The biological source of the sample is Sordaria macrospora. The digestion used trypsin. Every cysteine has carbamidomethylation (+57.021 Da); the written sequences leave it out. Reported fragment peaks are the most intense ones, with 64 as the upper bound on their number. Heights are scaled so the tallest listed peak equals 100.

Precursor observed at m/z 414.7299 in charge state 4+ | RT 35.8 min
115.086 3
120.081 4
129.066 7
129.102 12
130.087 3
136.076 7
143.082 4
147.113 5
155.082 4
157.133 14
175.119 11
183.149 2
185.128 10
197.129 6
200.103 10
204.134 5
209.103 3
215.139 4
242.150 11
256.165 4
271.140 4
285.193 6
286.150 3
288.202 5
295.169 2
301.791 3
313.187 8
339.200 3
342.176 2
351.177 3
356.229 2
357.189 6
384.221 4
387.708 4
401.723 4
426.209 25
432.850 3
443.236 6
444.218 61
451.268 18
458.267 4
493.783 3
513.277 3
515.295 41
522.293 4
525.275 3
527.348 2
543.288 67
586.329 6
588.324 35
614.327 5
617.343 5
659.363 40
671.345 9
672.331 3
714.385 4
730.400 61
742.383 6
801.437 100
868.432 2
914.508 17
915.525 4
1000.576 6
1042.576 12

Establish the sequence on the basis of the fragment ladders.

The precursor sits at m/z 414.7299 with charge 4+, so the neutral mass is 1654.890 Da.

The y series goes from the C-terminus, and its starting value is water plus a proton (19.018):
y1 175.119: +156.101 = R
y2 288.202: +113.083 = L/I
y3 451.268: +163.066 = Y
y4 588.324: +137.056 = H
y5 659.363: +71.039 = A
y6 730.400: +71.037 = A
y7 801.437: +71.037 = A
y 1042.576: +241.139 = a gap (could be L/I + Q, in either order)
What is left from the last y ion to MH+: 613.32 = an unresolved gap

We read the b series from the N-terminus, starting from a proton (1.007):
b2 286.150: +285.143 = a gap (could be E + R, or V + W, in either order)
b3 357.189: +71.039 = A
b4 444.218: +87.029 = S
b5 543.288: +99.070 = V
b6 614.327: +71.039 = A
b7 671.345: +57.018 = G
b8 742.383: +71.038 = A

b 742.383 plus y 801.437 differs from the neutral mass plus two protons by 113.09 = L/I

What the steps support is <gap 285.143>ASVAGALAAAHYLR; they leave the rest open. Leu and Ile weigh the same, so both are written L.

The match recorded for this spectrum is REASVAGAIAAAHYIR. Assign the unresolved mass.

- RE: calculated 285.144, observed 285.143
The peptide's calculated mass is 1654.890 Da.

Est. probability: 0.99
Interpreted peaks:
ion	m/z
AA-CO internal	115.086
AG internal	129.066
immonium Y	136.076
AA internal	143.082
AI-CO internal	157.133
y1	175.119
AI internal	185.128
AGA internal	200.103
AH internal	209.103
GAI internal	242.150
AIA internal	256.165
b2	286.150
y2	288.202
AGAI internal	313.187
AAAH internal	351.177
b3	357.189
b4-H2O	426.209
b4	444.218
y3	451.268
y10-NH3²⁺	513.277
a5	515.295
b5-H2O	525.275
b5	543.288
a6	586.329
y4	588.324
b6	614.327
y5	659.363
b7	671.345
a8	714.385
y6	730.400
b8	742.383
y7	801.437
y10	1042.576